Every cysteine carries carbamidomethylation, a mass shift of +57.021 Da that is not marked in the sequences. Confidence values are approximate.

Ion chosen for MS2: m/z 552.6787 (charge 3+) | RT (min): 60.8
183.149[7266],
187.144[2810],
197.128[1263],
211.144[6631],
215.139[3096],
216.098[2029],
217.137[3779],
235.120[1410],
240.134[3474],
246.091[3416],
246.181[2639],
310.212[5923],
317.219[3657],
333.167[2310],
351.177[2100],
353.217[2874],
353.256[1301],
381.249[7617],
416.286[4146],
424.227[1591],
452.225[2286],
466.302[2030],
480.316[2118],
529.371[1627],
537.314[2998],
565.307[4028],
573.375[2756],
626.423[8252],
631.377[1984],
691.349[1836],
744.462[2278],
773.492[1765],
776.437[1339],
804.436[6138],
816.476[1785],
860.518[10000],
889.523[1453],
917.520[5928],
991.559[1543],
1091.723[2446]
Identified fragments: y2 +VK (246.181), y3 +A (317.219), y4 +V (416.286), y5 +I (529.371), y6 +P (626.423), y11 (1091.723), b2 +LT (215.139), b5 +NVH (565.307), b8 +PAA (804.436), b9 +L (917.520), b2-H2O (197.128), a2 (187.144), a5 (537.314), a8 (776.437), a9 (889.523), internal PAA (240.134), internal PIV (310.212), internal NVH (351.177), internal PAAL (353.217), internal PIVA (381.249), internal TNVH (452.225), internal PAALL (466.302), internal PIVAV (480.316)
Ranked matches:
1) LTNVHPAALLPIVAVK | 99%
Elemental formula: C78H134N20O19; Precursor error: +0.5 ppm; Backbone bonds with an ion: 9 of 15; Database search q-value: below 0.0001; Protein match: Uncharacterized protein (LMXM_18_1625, E9ARU7); Protein's organism: Leishmania mexicana; Residues the ladder does not order: L1-T2, N3-H5, P6-A8, V15-K16

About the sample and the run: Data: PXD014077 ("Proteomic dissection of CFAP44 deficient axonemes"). Origin (species): Leishmania mexicana MHOM/GT/2001/U1103. Recorded for this sample: strain: MHOM/GT/2001/U1103 Cas9 T7; material: flagellar skeletons (axonemes) of promastigotes; genotype: parental (Cas9 T7); extract: detergent- and salt-insoluble flagellar skeleton fraction. Digestion of the proteins employed trypsin. Instrument: Q Exactive (fragmentation by HCD).